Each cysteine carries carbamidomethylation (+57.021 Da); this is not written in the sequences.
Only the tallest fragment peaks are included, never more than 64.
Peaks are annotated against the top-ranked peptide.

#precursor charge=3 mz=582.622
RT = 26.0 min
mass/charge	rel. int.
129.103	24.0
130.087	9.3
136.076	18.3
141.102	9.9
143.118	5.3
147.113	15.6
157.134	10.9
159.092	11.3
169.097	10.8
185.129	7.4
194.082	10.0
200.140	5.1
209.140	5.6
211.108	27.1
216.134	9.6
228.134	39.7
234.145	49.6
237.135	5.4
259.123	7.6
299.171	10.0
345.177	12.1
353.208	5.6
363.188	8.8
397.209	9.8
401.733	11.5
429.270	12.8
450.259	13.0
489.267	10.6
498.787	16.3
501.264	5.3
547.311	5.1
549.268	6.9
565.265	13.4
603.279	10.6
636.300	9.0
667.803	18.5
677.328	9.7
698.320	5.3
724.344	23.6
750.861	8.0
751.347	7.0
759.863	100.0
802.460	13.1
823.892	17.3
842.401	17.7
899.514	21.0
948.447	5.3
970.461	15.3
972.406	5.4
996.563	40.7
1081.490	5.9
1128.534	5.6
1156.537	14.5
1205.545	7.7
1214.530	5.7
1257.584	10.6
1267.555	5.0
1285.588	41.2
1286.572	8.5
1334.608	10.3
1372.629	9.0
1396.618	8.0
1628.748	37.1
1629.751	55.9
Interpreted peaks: 147.113 y1+ | 234.145 y2+ | 363.188 y3+ | 549.268 y4+ | 677.328 y5+ | 948.447 y7+ | 1205.545 y9+ | 603.279 y9++ | 1334.608 y10+ | 667.803 y10++ | 724.344 y11++ | 759.863 y12++ | 823.892 y13++ | 228.134 b2+ | 299.171 b3+ | 129.103 y1-H2O+ | 130.087 y1-NH3+ | 216.134 y2-H2O+ | 345.177 y3-H2O+ | 750.861 y12-H2O++ | 751.347 y12-NH3++ | 1629.751 y13-NH3+ | 211.108 b2-NH3+ | 200.140 a2+ | 157.134 internal AL-CO | 185.129 internal AL | 159.092 Imm-W
Proposed sequence: VQALEQERDQWESK
Estimated confidence: secure, 99%
Also possible: n/a
Modified residues: none
Explained intensity: 53%
Bonds covered: 11 of 13
From protein: Tropomyosin (SMACR_07536, A0A8S9A0W7)
Organism: Sordaria macrospora
Neutral mass: 1744.844 Da

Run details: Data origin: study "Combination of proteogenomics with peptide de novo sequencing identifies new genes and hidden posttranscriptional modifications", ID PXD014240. Material from Sordaria macrospora was analysed. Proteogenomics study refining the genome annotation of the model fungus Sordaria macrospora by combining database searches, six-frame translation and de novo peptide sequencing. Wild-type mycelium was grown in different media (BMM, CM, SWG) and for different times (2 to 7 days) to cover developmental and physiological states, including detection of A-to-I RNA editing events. Conditions of this sample: strain: R19027 (wild type); genotype: wild type; genome: PRJNA391581; material: mycelium; time: 7 days; medium: BMM liquid medium; method: trypsin digestion, pH 8. The peptides come from proteins digested with trypsin.